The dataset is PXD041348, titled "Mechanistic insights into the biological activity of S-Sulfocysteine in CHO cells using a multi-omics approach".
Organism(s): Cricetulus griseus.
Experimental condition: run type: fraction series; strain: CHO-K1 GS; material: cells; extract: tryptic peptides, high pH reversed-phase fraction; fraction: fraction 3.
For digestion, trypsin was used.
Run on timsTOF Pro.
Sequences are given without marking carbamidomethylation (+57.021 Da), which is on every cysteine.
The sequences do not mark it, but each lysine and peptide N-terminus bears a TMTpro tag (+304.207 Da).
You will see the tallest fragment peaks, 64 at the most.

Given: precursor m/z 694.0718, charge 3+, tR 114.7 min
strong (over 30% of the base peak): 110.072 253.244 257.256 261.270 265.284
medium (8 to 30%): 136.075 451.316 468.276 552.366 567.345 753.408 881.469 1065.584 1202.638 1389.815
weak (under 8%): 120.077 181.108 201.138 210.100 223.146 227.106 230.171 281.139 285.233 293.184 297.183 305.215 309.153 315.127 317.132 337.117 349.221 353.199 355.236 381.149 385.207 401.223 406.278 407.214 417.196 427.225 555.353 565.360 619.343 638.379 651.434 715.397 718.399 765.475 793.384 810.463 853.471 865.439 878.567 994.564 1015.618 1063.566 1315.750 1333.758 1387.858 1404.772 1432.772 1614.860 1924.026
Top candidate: YVADQLAHLNVTK [near certain]
Error: -1.8 ppm | From protein: Mitochondrial ribosomal protein L57 (Mrpl57, G3H8I1) | Precursor neutral mass: 2079.194 Da | Order taken from the database: none
Fragment ions:
110.072 → H immonium
136.075 → Y immonium
305.215 → tag ion
315.127 → int(ADQ)
451.316 → y1
468.276 → b1
552.366 → y2
567.345 → b2
638.379 → b3
651.434 → y3
715.397 → b10(2+)
753.408 → b4
765.475 → y4
853.471 → a5
878.567 → y5
881.469 → b5
994.564 → b6
1015.618 → y6
1065.584 → b7
1202.638 → b8
1315.750 → b9